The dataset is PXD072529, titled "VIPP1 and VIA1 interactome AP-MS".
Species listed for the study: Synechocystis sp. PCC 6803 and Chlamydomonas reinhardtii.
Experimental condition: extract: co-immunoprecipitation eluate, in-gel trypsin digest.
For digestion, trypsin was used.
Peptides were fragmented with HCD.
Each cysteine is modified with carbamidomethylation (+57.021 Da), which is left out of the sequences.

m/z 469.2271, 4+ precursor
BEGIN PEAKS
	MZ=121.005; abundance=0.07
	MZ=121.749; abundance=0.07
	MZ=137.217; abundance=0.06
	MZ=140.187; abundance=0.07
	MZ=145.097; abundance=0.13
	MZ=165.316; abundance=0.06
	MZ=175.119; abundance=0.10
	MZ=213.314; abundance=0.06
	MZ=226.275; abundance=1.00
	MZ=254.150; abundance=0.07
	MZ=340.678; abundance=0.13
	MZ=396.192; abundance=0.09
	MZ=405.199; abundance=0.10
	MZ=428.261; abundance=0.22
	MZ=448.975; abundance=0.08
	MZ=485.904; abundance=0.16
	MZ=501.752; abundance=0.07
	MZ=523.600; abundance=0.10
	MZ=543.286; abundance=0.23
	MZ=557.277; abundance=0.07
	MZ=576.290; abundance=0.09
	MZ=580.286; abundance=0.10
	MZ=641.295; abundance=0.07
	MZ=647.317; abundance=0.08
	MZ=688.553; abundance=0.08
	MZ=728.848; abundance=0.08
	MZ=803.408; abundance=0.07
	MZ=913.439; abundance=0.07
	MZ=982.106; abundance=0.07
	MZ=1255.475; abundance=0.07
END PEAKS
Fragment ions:
175.119,y1 +R
428.261,y4 +GPV
543.286,y5 +D
340.678,y6++ +H
405.199,y7++ +E
485.904,y12+++
523.600,y13+++ +L
557.277,y14+++ +T
576.290,y15+++ +G
803.408,b7
396.192,y7-H2O++
254.150,int. GPV
ID: M(ox)GTLIDRFDEHDGPVR
Conf.: secure
Other candidates: none found
PTMs: oxidation on M1
Calculated monoisotopic mass: 1872.8788 Da
Error: +0.2 ppm
Explained intensity: 38%
Backbone bonds with an ion: 10 of 15
Protein match: Coatomer subunit alpha (CHLRE_13g565850v5, A0A2K3CZA0)
Taxon: Chlamydomonas reinhardtii